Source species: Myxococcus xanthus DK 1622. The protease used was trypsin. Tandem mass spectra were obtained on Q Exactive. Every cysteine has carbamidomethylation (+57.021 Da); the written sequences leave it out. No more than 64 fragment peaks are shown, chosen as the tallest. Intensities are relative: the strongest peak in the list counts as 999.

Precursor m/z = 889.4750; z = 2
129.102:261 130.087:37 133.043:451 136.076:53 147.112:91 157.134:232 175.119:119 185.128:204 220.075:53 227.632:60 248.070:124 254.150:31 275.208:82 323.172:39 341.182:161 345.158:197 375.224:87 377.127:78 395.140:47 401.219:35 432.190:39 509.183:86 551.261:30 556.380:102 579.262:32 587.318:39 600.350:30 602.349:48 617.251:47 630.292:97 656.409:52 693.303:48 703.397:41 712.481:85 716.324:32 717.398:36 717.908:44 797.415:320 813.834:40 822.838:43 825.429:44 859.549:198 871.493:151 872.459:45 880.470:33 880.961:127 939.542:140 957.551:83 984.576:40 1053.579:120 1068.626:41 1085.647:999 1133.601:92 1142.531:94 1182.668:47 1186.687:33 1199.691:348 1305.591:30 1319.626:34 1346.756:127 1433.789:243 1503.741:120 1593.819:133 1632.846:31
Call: ALCSFNPEFRPALKK
Confidence: 99%
Runners-up: n/a
Monoisotopic mass: 1776.9345 Da | Error: +0.5 ppm | Matched intensity: 72% | Bond coverage: 11 of 14 | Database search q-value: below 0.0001 | From protein: Small ribosomal subunit protein uS9 (rpsI, Q1DAU4) | Location: 89-103 | Organism: Myxococcus xanthus | Stretches of unproven order: A1-L2, P7-E8, A12-L13
Peak identities:
129.102 261 y1-H2O
130.087 37 y1-NH3
133.043 451 immonium C(cam)
136.076 53 n/a
147.112 91 y1
157.134 232 a2
175.119 119 n/a
185.128 204 b2
220.075 53 internal CS-CO
227.632 60 n/a
248.070 124 internal CS
254.150 31 n/a
275.208 82 y2
323.172 39 n/a
341.182 161 n/a
345.158 197 b3
375.224 87 n/a
377.127 78 internal CSF-H2O
395.140 47 internal CSF
401.219 35 n/a
432.190 39 b4
509.183 86 internal CSFN
551.261 30 a5
556.380 102 y5
579.262 32 b5
587.318 39 n/a
600.350 30 y10++
602.349 48 n/a
617.251 47 n/a
630.292 97 n/a
656.409 52 n/a
693.303 48 b6
703.397 41 n/a
712.481 85 y6
716.324 32 n/a
717.398 36 y12++
717.908 44 n/a
797.415 320 y13++
813.834 40 n/a
822.838 43 n/a
825.429 44 n/a
859.549 198 y7
871.493 151 n/a
872.459 45 n/a
880.470 33 precursor-H2O++
880.961 127 precursor-NH3++
939.542 140 n/a
957.551 83 n/a
984.576 40 n/a
1053.579 120 n/a
1068.626 41 y9-NH3
1085.647 999 y9
1133.601 92 n/a
1142.531 94 n/a
1182.668 47 y10-NH3
1186.687 33 n/a
1199.691 348 y10
1305.591 30 n/a
1319.626 34 b11
1346.756 127 y11
1433.789 243 y12
1503.741 120 b13
1593.819 133 y13
1632.846 31 n/a